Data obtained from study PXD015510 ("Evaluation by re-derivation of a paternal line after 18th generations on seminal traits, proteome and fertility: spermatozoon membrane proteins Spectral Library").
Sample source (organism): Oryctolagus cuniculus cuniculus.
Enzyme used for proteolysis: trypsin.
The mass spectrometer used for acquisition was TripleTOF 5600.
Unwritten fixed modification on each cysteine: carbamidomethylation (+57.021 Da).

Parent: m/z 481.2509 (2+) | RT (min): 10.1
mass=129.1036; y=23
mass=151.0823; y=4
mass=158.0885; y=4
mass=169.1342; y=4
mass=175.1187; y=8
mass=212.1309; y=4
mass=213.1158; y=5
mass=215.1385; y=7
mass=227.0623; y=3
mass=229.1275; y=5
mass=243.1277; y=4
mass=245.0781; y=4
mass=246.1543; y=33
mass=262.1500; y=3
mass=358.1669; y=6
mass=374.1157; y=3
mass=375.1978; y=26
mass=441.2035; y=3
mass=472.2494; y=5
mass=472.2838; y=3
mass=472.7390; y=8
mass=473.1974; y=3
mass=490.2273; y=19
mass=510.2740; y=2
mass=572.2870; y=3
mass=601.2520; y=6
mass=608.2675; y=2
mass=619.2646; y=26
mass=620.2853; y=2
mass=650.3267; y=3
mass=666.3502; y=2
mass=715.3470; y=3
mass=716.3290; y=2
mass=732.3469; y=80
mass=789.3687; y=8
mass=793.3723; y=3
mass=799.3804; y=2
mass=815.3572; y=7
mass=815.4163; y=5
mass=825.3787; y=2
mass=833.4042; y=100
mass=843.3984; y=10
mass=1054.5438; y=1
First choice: KTLEDEAR
Confidence: 99%
Alternative assignments: none
Modifications: none | Elemental formula: C39H68N12O16 | Explained intensity: 75% | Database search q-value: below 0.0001 | Species: Oryctolagus cuniculus | Stretches of unproven order: none
Annotated peaks: y1 (175.1187) | y2 (246.1543) | y3 (375.1978) | y4 (490.2273) | y5 (619.2646) | y6 (732.3469) | y7 (833.4042) | b4 (472.2838) | y2-NH3 (229.1275) | y3-NH3 (358.1669) | y4-NH3 (473.1974) | y5-H2O (601.2520) | precursor-H2O++ (472.2494) | precursor-NH3++ (472.7390) | int. TL (215.1385) | int. ED (245.0781) | int. EDE (374.1157)